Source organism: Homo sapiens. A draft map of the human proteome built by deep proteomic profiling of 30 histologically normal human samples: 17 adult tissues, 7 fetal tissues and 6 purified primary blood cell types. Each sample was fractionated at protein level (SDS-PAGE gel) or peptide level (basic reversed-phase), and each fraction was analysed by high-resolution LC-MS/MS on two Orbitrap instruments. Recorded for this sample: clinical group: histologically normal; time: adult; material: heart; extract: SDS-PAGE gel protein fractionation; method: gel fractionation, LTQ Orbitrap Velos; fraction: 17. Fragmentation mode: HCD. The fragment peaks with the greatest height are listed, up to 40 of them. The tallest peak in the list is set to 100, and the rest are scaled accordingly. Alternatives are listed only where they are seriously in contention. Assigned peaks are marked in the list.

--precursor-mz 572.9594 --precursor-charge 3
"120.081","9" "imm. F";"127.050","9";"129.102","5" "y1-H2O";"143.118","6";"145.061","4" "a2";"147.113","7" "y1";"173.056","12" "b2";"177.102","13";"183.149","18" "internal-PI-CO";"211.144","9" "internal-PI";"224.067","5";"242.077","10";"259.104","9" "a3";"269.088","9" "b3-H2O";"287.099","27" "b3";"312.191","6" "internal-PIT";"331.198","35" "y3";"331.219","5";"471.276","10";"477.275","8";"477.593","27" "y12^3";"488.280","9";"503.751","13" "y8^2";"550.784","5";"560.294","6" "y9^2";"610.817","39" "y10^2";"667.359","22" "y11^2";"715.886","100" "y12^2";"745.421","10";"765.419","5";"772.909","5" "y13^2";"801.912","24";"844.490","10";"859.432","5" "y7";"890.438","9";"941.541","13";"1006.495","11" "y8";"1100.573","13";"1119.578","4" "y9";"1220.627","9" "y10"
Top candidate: N(deam)GNPITIFQERDPSK [very likely]
Modified residues: deamidation on N1
Elemental formula: C74H117N21O26
Mass error: +4.9 ppm
From protein: Glyceraldehyde-3-phosphate dehydrogenase (GAPDH, P04406)
Taxon: Homo sapiens
Observed mass: 1715.856 Da
Residues whose order the peaks leave open: N1-G2, Q9-D12, P13-S14